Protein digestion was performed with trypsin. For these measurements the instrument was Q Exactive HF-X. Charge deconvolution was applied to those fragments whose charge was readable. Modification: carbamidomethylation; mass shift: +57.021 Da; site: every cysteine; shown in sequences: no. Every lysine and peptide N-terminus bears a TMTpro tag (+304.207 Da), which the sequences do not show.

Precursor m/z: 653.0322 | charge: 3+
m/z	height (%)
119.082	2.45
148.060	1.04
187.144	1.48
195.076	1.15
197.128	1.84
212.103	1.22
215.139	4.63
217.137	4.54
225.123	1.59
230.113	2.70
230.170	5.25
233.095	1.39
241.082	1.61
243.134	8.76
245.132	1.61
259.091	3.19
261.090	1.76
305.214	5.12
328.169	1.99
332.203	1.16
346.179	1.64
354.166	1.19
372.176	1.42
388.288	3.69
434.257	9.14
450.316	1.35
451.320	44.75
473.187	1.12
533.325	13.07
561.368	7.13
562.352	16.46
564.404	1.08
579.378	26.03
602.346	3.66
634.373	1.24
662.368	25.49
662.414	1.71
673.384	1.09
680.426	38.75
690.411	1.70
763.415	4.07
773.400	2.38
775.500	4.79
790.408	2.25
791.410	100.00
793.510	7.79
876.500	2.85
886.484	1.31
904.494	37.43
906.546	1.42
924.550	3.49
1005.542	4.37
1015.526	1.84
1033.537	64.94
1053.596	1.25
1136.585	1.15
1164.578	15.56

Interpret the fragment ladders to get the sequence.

At charge 3+, a precursor m/z of 653.0322 gives a neutral mass of 1956.075 Da.

y ladder as read from the C-terminus, with water plus a proton (19.018) as the base:
y1 451.320: +432.302 = K(+304.21)
y2 579.378: +128.058 = Q
y3 680.426: +101.048 = T
y4 793.510: +113.084 = L/I
y5 924.550: +131.040 = M
y6 1053.596: +129.046 = E
From the last y ion to the intact peptide (MH+): 903.49 = a gap that this step does not resolve

b series (read from the N-terminus; start 1.007, a proton):
b1 434.257: +433.250 = E with the terminal +304.21
b2 533.325: +99.068 = V
b3 662.368: +129.043 = E
b4 791.410: +129.042 = E
b5 904.494: +113.084 = L/I
b6 1033.537: +129.043 = E
b7 1164.578: +131.041 = M

The peptide matched here is EVEELEMLTQK; its mass is calculated as 1956.073 Da. The steps do not tell L from I, so the letters chosen there are not shown by the ladders.

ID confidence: 0.99
Peak annotations: 451.320 is y1+, 579.378 is y2+, 680.426 is y3+, 793.510 is y4+, 924.550 is y5+, 1053.596 is y6+, 434.257 is b1+, 533.325 is b2+, 662.368 is b3+, 791.410 is b4+, 904.494 is b5+, 1033.537 is b6+, 1164.578 is b7+, 561.368 is y2-H2O+, 562.352 is y2-NH3+, 662.414 is y3-H2O+, 332.203 is y3-NH3++, 775.500 is y4-H2O+, 906.546 is y5-H2O+, 773.400 is b4-H2O+, 886.484 is b5-H2O+, 1015.526 is b6-H2O+, 634.373 is a3+, 763.415 is a4+, 876.500 is a5+, 1005.542 is a6+, 1136.585 is a7+, 187.144 is LT-CO internal, 197.128 is LT-H2O internal, 212.103 is TQ-H2O internal, 215.139 is LT internal, 217.137 is ML-CO internal, 225.123 is EL-H2O internal, 230.113 is TQ internal, 233.095 is EM-CO internal, 241.082 is EE-H2O internal, 243.134 is EL internal, 245.132 is ML internal, 259.091 is EE internal, 261.090 is EM internal, 328.169 is MLT-H2O internal, 346.179 is MLT internal, 354.166 is EEL-H2O internal, 372.176 is EEL internal, 305.214 is tag ion